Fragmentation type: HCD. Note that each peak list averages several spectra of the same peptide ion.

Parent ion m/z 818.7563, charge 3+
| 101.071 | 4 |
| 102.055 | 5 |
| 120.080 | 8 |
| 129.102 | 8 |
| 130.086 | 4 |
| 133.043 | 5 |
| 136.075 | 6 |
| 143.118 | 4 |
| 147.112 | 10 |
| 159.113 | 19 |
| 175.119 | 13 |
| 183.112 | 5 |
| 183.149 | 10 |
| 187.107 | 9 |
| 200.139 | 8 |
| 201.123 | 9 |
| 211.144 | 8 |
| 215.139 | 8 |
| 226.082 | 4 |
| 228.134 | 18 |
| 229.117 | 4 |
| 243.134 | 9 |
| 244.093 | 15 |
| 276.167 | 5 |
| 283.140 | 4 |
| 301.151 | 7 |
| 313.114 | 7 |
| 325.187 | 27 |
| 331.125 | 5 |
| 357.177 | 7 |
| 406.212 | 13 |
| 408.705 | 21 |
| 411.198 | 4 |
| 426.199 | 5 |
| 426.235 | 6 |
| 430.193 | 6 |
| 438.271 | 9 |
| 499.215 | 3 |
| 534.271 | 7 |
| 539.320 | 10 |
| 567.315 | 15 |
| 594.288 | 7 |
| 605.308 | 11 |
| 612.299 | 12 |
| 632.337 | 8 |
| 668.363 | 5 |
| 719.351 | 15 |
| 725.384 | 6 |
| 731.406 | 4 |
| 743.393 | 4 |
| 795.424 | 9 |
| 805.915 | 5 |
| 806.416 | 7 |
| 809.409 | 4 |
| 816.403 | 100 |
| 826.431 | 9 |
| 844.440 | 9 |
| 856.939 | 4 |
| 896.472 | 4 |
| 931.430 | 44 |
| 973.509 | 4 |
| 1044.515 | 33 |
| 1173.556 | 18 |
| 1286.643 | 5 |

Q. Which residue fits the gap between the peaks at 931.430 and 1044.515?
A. Difference 113.085, in line with leucine or isoleucine (L/I) (residue mass 113.084).

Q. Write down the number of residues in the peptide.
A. 22 residues in total.

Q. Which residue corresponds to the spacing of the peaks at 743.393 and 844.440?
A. Here the gap is 101.047, a match for threonine (T) with its residue mass of 101.048.

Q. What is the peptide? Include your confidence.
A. SVNESLLTPLNLEIDPNAQC[Carbamidomethyl]VK - 99%

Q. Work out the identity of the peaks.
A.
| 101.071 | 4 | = Q immonium
| 102.055 | 5 | = E immonium
| 120.080 | 8 | = ?
| 129.102 | 8 | = y1-H2O
| 130.086 | 4 | = y1-NH3
| 133.043 | 5 | = C(cam) immonium
| 136.075 | 6 | = ?
| 143.118 | 4 | = ?
| 147.112 | 10 | = y1
| 159.113 | 19 | = a2
| 175.119 | 13 | = ?
| 183.112 | 5 | = int(SL-H2O)
| 183.149 | 10 | = int(PL-CO)
| 187.107 | 9 | = b2
| 200.139 | 8 | = int(LN-CO)
| 201.123 | 9 | = int(SL)
| 211.144 | 8 | = int(PL)
| 215.139 | 8 | = int(LT)
| 226.082 | 4 | = int(NE-H2O)
| 228.134 | 18 | = int(LN)
| 229.117 | 4 | = int(ID)
| 243.134 | 9 | = int(LE)
| 244.093 | 15 | = int(NE)
| 276.167 | 5 | = ?
| 283.140 | 4 | = b3-H2O
| 301.151 | 7 | = b3
| 313.114 | 7 | = int(NES-H2O)
| 325.187 | 27 | = int(PLN)
| 331.125 | 5 | = int(NES)
| 357.177 | 7 | = int(NLE)
| 406.212 | 13 | = y3
| 408.705 | 21 | = y7++
| 411.198 | 4 | = int(PNAQ)
| 426.199 | 5 | = ?
| 426.235 | 6 | = int(TPLN)
| 430.193 | 6 | = b4
| 438.271 | 9 | = int(PLNL)
| 499.215 | 3 | = b5-H2O
| 534.271 | 7 | = y4
| 539.320 | 10 | = ?
| 567.315 | 15 | = int(PLNLE)
| 594.288 | 7 | = ?
| 605.308 | 11 | = y5
| 612.299 | 12 | = b6-H2O
| 632.337 | 8 | = ?
| 668.363 | 5 | = ?
| 719.351 | 15 | = y6
| 725.384 | 6 | = b7-H2O
| 731.406 | 4 | = ?
| 743.393 | 4 | = b7
| 795.424 | 9 | = ?
| 805.915 | 5 | = y14++
| 806.416 | 7 | = y14++ iso1
| 809.409 | 4 | = ?
| 816.403 | 100 | = y7
| 826.431 | 9 | = b8-H2O
| 844.440 | 9 | = b8
| 856.939 | 4 | = ?
| 896.472 | 4 | = ?
| 931.430 | 44 | = y8
| 973.509 | 4 | = ?
| 1044.515 | 33 | = y9
| 1173.556 | 18 | = y10
| 1286.643 | 5 | = y11

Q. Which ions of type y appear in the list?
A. y1, y3, y4, y5, y6, y7, y8, y9, y10, y11 and y14.